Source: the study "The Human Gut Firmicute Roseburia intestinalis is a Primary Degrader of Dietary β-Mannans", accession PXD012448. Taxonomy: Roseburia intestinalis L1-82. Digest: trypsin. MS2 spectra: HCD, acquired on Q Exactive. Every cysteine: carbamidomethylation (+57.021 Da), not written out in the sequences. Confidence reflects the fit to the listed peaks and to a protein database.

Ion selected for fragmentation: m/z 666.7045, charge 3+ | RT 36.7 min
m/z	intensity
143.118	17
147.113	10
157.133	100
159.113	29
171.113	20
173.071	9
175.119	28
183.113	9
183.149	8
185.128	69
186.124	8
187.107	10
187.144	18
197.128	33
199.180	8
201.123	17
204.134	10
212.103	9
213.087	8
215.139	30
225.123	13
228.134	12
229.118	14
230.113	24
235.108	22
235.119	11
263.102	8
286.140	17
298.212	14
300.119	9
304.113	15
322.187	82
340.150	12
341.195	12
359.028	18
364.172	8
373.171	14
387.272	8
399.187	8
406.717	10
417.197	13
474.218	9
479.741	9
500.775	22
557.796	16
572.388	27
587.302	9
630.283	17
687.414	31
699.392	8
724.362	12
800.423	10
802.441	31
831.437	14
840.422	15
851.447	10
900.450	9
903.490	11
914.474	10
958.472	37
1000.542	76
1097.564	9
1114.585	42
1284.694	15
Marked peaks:
- y1 +R, 175.119
- y3 +VI, 387.272
- y5 +GK, 572.388
- y6 +D, 687.414
- y7 +N(+0.98), 802.441
- y8 +T, 903.490
- y9 +P, 1000.542
- y9++, 500.775
- y10 +N, 1114.585
- y10++, 557.796
- y12 +GI, 1284.694
- y13++ +L, 699.392
- y15++ +SD, 800.423
- b2 +AI, 185.128
- b3 +L, 298.212
- y10-NH3, 1097.564
- a2, 157.133
- int LG-CO, 143.118
- int LG, 171.113
- int GK, 186.124
- int LT-CO, 187.144
- int LT-H2O, 197.128
- int DL-CO, 201.123
- int NP, 212.103
- int LT, 215.139
- int IN, 228.134
- int DL, 229.118
- int DLG, 286.140
- int TSD, 304.113
- int SDLG, 373.171
- int LTSD, 417.197
Leading candidate: AILTSDLGINPTN(+0.98)DGKVIR, probability 99%
Elemental formula: C86H148N24O30 | Calculated mass: 1997.0793 Da | Intensity explained: 61% | Source protein: Ribosome-recycling factor (frr, C7GFX6) | Taxon: Roseburia intestinalis | Observed mass: 1997.092 Da | Residues whose order the peaks leave open: A1-I2, S5-D6, G8-I9, G15-K16, V17-I18